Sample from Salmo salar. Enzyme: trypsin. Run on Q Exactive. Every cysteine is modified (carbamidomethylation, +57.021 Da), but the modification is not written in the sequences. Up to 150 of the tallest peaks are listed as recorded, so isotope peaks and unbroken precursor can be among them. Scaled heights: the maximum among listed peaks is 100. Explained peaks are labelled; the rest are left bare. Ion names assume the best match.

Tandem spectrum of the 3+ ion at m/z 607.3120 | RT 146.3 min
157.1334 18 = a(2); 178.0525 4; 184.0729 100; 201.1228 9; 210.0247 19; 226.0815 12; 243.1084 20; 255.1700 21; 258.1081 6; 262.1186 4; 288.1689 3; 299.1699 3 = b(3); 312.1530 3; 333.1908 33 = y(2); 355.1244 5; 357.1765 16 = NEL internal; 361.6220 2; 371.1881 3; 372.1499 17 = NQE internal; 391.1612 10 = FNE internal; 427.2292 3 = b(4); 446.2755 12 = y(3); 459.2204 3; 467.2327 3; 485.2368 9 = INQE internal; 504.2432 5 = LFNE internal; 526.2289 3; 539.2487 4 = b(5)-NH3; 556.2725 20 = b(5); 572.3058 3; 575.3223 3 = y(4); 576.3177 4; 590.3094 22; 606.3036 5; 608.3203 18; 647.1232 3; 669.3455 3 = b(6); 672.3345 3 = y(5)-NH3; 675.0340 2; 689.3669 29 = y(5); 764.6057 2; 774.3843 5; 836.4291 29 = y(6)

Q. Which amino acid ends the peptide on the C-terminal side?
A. The residue is lysine (K).

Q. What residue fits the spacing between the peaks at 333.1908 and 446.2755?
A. They sit 113.0847 apart, and that matches leucine or isoleucine (L/I) (residue mass 113.0841).

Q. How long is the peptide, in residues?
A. It has 15 residues.

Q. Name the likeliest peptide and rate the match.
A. AINQELSDLFNELWK
Match confidence: 99%

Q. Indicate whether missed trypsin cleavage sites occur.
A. Zero.

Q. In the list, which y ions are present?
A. y2, y3, y4, y5 and y6.

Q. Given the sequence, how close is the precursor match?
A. We calculate m/z 607.3123, so the error is -0.6 ppm.